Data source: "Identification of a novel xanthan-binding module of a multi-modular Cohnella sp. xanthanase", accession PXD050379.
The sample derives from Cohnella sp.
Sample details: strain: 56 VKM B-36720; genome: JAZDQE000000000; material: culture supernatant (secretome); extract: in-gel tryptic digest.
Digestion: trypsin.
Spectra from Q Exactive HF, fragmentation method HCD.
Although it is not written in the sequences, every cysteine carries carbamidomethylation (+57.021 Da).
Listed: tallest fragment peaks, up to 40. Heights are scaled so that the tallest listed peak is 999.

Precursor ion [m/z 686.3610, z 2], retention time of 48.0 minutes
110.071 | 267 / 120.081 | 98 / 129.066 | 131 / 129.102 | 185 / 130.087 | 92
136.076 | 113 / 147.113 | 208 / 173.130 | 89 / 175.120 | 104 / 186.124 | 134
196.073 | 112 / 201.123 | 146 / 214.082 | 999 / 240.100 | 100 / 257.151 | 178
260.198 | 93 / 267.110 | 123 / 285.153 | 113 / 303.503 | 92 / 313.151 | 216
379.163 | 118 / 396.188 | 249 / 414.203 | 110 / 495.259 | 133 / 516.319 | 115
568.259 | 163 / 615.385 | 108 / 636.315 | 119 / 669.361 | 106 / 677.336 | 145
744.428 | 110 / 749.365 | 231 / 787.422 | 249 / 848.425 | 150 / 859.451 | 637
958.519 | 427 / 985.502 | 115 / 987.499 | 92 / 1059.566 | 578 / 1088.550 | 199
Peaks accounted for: b2 214.082; y8 859.451; y10 1059.566; y9 958.519; b4-H2O 396.188; b3 313.151; y1 147.113; y1-H2O 129.102; internal-VT 201.123; b5-H2O 495.259; y5 516.319; a3 285.153; b2-H2O 196.073; b4 414.203; y7 744.428; y6 615.385; y2 260.198; y1-NH3 130.087; internal-VT-CO 173.130
Candidate: [Acetyl]-GNVTVDEVNAALK (strong, 85%)
PTMs: acetylation on the N-terminus | Molecular formula: C58H98N16O22 | Monoisotopic mass: 1370.7042 Da | Error: +2.4 ppm | Protein: Glyceraldehyde-3-phosphate dehydrogenase (gap, A0ABT6TRD7) | Measured neutral mass: 1370.707 Da | Order not fixed by the main ion series: G1-N2, N9-A11